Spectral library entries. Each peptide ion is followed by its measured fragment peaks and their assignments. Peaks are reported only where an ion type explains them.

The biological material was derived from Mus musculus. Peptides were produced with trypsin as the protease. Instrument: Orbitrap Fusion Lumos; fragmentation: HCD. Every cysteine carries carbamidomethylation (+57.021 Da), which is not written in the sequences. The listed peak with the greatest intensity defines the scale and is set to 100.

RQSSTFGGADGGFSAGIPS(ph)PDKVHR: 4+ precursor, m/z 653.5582
175.119 32 y1
459.250 52 y8-H3PO4++
508.238 40 y8++
539.343 15 y4
544.300 15 y10-H3PO4++
560.285 45 b5
579.819 18 y11-H3PO4++
593.295 20 y10++
623.342 35 y12-H3PO4++
672.329 25 y12++
707.346 38 b6
751.418 15 y6
753.898 22 y15-H3PO4++
764.362 25 b7
802.892 17 y15++
803.396 18 y15++ isotope
821.394 59 b8
838.402 21 b18-H2O++
864.434 16 a9
892.426 23 b9
917.495 100 y8-H3PO4
1007.460 18 b10
1015.469 38 y8
1064.494 23 b11
1121.490 26 b12
Match confidence: 0.99

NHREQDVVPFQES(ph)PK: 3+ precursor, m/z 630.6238
217.133 5 PF-CO internal
235.083 3 b2-NH3
244.165 8 y2
245.129 3 PF internal
252.109 4 b2
313.188 3 y3-H3PO4
333.161 4 b5++
373.191 3 PFQ internal
382.160 15 b6-NH3++
390.674 100 b6++
407.709 14 y7-H3PO4++
411.162 3 y3
431.694 8 b7-NH3++
440.208 47 b7++
442.229 6 y4-H3PO4
456.698 15 y7++
489.743 11 b8++
529.234 3 REQD internal
570.293 4 y5-H3PO4
651.245 4 y5-NH3
717.357 9 y6-H3PO4
763.313 5 b6-NH3
780.340 36 b6
814.411 57 y7-H3PO4
862.388 3 b7-NH3
879.409 29 b7
912.388 45 y7
950.482 8 a8
978.476 22 b8
1011.463 4 y8
Match confidence: 0.99

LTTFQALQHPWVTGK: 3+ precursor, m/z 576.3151
147.113 39 y1
187.144 86 a2
197.129 34 b2-H2O
204.135 44 y2
215.139 54 b2
305.182 49 y3
404.250 30 y4
448.220 27 TFQA internal
568.815 30 y10++
624.326 43 y11-NH3++
687.380 100 y6
806.433 42 y7-H2O
1136.623 40 y10
1264.670 31 y11
Match confidence: 0.99

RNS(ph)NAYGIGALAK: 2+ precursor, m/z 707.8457
129.102 34 y1-H2O
129.113 3 a1
130.086 10 y1-NH3
136.076 8 imm(Y)
147.113 25 y1
200.139 6 y2-H2O
201.124 5 y2-NH3
218.150 29 y2
271.151 7 b2
331.235 13 y3
340.174 11 b3-H3PO4
402.270 4 y4
454.217 5 b4-H3PO4
458.226 13 b9-H3PO4++
459.293 12 y5
493.745 4 b10-H3PO4++
507.217 8 b9++
525.253 3 b5-H3PO4
623.229 6 b5
629.399 6 y7
658.858 100 precursor-H3PO4++
699.330 9 precursor-NH3++
745.339 9 b7-H3PO4
786.295 8 b6
843.314 18 b7
858.435 4 b8-H3PO4
915.449 8 b9-H3PO4
956.412 4 b8
977.528 4 y10
986.479 17 b10-H3PO4
1013.422 11 b9
1084.453 22 b10
1099.559 10 b11-H3PO4
1170.588 12 b12-H3PO4
1197.543 9 b11
1268.589 5 b12
Match confidence: 0.99

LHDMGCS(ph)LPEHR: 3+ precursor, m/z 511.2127
175.119 46 y1
251.150 20 b2
269.640 54 y4++
312.178 26 y2
326.182 15 y5++
360.688 14 y6-H3PO4++
441.214 22 y3
538.275 100 y4
554.246 19 b5
Match confidence: 0.99